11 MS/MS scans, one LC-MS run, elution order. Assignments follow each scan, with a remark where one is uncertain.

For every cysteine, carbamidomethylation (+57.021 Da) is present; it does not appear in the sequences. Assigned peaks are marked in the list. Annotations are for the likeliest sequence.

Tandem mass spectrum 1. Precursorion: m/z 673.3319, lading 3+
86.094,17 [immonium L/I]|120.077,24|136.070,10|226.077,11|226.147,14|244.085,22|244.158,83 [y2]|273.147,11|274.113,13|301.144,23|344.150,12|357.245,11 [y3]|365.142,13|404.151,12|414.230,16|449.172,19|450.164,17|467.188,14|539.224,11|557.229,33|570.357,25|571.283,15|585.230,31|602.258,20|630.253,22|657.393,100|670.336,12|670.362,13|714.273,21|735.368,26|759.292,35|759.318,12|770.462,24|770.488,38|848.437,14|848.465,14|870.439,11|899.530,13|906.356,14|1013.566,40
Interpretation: NSALVFNAMTPWANGSIPK
Confidence: 0.60
Observed mass: 2016.974 Da

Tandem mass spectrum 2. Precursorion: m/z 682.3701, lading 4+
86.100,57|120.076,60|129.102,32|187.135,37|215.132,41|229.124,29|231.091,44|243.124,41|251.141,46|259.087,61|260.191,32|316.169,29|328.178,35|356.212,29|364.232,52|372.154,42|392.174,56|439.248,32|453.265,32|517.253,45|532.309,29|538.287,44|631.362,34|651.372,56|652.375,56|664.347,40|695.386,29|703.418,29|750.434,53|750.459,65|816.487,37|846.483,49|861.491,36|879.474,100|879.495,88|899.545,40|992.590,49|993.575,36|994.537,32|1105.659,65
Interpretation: no peptide assigned
Observed mass: 2725.451 Da

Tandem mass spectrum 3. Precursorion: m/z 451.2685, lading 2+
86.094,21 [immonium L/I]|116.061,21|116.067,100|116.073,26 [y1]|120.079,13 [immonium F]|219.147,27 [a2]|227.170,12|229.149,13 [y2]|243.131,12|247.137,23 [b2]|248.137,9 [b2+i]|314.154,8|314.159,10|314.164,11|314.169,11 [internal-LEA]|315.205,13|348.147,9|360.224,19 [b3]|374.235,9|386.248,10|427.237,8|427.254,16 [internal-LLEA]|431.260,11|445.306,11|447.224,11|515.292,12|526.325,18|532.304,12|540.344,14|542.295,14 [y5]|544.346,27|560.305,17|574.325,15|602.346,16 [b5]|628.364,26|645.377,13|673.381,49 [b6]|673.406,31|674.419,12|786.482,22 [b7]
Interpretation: FVLLEALP
Confidence: 0.85
Elemental formula: C45H72N8O11
Explained intensity: 38%
Protein match: GTPase Obg (obg, O25074)
Position in protein: 353-360
Observed mass: 900.522 Da

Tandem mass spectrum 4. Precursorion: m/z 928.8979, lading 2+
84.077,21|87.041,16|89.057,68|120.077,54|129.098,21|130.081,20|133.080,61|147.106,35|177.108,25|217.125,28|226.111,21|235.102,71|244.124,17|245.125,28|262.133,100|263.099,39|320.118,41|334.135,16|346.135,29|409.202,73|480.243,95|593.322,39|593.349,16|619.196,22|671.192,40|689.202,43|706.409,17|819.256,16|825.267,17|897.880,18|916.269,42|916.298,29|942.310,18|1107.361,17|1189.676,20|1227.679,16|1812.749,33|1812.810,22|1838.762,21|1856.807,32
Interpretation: none found
Observed mass: 1855.781 Da

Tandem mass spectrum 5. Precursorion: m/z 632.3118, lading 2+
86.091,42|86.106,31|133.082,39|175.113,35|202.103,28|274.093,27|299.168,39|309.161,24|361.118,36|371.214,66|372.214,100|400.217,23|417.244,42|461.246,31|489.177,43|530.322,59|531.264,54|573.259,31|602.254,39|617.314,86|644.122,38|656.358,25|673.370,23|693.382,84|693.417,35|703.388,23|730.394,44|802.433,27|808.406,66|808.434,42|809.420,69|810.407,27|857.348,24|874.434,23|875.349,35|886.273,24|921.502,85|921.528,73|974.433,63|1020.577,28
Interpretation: unidentified
Observed mass: 1262.609 Da

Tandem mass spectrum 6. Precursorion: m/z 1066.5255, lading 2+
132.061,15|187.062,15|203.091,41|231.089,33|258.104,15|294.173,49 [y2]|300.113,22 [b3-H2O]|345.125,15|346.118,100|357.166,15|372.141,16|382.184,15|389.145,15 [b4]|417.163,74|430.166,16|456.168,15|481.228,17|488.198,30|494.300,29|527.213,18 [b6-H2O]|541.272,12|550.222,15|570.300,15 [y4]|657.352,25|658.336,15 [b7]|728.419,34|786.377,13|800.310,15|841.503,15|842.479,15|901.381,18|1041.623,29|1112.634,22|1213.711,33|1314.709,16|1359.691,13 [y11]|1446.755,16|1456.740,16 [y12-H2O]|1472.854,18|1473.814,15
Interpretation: (ac)-MSGAGVLDAKTFTLQEFFK
Confidence: 0.75
Runners-up: KISNDTNALFHFANQHFK - 0.05
Different peptides fit this precursor.
Observed mass: 2131.036 Da

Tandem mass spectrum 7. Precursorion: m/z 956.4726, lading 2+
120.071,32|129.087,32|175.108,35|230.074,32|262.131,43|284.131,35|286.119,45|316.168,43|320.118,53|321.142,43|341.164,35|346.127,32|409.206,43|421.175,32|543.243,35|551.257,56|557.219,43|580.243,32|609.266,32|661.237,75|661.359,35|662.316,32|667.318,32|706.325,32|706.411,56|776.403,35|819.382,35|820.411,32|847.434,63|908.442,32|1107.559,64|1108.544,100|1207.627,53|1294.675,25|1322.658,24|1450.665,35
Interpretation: no reliable match
Observed mass: 1910.931 Da

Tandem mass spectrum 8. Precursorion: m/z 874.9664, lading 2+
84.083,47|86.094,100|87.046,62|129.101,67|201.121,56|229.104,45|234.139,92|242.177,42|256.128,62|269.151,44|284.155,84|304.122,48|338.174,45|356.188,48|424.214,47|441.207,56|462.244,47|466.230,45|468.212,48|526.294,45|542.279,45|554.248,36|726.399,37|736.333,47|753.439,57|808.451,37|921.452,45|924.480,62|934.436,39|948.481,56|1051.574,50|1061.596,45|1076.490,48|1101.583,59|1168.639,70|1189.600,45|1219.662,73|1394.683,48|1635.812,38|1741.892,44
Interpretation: not identified
Observed mass: 1747.918 Da

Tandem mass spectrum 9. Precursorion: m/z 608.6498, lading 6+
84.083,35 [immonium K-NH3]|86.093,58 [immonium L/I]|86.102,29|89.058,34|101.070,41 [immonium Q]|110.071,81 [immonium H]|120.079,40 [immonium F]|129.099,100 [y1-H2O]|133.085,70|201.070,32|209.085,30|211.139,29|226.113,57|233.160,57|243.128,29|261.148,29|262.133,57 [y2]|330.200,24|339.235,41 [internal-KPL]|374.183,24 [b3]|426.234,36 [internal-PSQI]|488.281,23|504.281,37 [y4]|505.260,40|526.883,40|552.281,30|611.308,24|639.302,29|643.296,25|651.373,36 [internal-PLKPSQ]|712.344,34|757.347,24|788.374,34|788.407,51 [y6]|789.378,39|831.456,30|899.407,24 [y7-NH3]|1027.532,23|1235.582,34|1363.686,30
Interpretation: MNKPLKPSQIFIGSDHAGLHLAEFVQHFLEDK
Confidence: 0.60
Observed mass: 3645.855 Da

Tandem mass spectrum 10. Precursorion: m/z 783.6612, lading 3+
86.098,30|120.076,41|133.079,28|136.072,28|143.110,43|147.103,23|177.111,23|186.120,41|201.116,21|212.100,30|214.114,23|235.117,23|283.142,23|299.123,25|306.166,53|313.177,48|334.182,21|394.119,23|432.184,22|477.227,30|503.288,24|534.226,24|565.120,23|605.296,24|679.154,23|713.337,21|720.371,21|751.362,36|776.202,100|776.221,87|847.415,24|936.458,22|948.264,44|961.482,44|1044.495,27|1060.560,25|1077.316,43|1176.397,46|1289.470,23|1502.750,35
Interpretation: no reliable match
Observed mass: 2347.962 Da

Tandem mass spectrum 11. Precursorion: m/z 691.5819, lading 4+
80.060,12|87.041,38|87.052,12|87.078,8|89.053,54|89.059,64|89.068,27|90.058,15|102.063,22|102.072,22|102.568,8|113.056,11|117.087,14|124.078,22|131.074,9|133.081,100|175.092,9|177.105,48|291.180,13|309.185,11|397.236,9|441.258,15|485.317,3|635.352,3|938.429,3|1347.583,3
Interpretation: not identified
Observed mass: 2762.298 Da

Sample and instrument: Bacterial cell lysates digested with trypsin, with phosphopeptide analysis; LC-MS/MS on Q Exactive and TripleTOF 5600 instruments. Recorded for this sample: organism: Helicobacter pylori. Digested with trypsin.